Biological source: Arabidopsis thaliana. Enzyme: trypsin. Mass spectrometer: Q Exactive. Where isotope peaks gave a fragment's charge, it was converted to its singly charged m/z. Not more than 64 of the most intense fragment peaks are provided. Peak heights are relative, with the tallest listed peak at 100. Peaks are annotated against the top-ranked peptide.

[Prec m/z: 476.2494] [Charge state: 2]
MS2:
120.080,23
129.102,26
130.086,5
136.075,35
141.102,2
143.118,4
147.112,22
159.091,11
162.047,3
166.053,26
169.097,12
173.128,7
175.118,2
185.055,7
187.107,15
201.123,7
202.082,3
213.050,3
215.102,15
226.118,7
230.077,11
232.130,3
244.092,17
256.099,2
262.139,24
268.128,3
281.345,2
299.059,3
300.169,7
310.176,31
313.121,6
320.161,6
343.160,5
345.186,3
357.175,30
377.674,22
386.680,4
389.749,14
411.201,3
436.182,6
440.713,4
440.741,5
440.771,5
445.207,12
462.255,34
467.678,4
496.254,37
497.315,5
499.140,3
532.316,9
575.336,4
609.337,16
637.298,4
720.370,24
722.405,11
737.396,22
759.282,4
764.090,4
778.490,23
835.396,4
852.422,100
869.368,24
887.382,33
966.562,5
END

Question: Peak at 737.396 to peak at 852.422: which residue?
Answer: A difference of 115.026 is observed; it matches aspartate (D), residue mass 115.027.

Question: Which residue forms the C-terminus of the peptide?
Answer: It is lysine (K).

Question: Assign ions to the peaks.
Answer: y1+ +K (147.112) | y2+ +Y (310.176) | y3+ +W (496.254) | y4+ +L (609.337) | y5+ +Q (737.396) | y6+ +D (852.422) | b2+ +VD (215.102) | b3+ +Q (343.160) | y1-H2O+ (129.102) | y1-NH3+ (130.086) | y5-NH3+ (720.370) | y6-NH3+ (835.396) | a2+ (187.107) | internal-DQ (244.092) | internal-LW (300.169) | internal-DQL (357.175) | imm. Y (136.075) | imm. W (159.091)

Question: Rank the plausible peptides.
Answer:
1. VDQLWYK | 0.99

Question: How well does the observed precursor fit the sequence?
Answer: Theoretical m/z = 476.2504, thus error = -2.0 ppm.